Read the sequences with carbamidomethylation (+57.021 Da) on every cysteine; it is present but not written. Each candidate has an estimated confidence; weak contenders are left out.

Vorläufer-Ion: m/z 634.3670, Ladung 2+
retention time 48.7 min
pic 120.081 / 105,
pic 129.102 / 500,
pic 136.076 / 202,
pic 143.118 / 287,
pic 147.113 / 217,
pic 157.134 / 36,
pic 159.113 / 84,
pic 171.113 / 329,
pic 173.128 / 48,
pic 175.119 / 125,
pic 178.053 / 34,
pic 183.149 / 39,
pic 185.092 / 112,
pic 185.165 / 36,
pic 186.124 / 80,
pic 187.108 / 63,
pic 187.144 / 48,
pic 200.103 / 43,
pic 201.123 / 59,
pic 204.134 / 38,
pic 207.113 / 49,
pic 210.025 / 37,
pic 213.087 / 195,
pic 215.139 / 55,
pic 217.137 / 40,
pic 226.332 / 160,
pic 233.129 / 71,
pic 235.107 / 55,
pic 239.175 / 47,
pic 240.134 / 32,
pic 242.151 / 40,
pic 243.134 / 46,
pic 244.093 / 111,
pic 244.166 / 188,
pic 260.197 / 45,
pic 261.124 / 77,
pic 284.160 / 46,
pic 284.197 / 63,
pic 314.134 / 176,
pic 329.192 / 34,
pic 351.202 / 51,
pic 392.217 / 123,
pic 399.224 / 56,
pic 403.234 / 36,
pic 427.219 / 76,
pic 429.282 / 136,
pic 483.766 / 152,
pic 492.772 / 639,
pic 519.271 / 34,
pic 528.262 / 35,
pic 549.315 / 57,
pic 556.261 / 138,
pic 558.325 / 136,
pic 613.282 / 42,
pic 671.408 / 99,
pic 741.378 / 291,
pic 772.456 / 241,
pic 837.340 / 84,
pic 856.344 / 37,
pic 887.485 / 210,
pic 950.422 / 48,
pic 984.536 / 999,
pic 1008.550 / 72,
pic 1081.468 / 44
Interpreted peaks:
147.113 y1
244.166 y2
429.282 y4
558.325 y5
671.408 y6
772.456 y7
887.485 y8
984.536 y9
492.772 y9++
549.315 y10++
171.113 b2
284.197 b3
129.102 y1-H2O
483.766 y9-H2O++
143.118 a2
185.092 PD-CO internal
186.124 GK internal
187.144 TL-CO internal
213.087 PD internal
215.139 TL internal
243.134 LE internal
314.134 PDT internal
427.219 IPDT internal
556.261 PDTLE internal
613.282 PDTLEG internal
Rank 1: GLIPDTLEGKPK (0.99)
PTMs: none
Theoretical neutral mass: 1266.7184 Da
Mass error: +0.9 ppm
Matched intensity: 66%
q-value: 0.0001
Protein: Serine racemase (Srr, Q76EQ0)
Location: 66-77
Measured neutral mass: 1266.719 Da

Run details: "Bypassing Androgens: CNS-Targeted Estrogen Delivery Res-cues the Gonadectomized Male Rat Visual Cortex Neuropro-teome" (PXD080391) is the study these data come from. The sample under study is from Rattus norvegicus. Enzymatic digestion was performed using trypsin. The mass spectrometer used for acquisition was Orbitrap Exploris 480.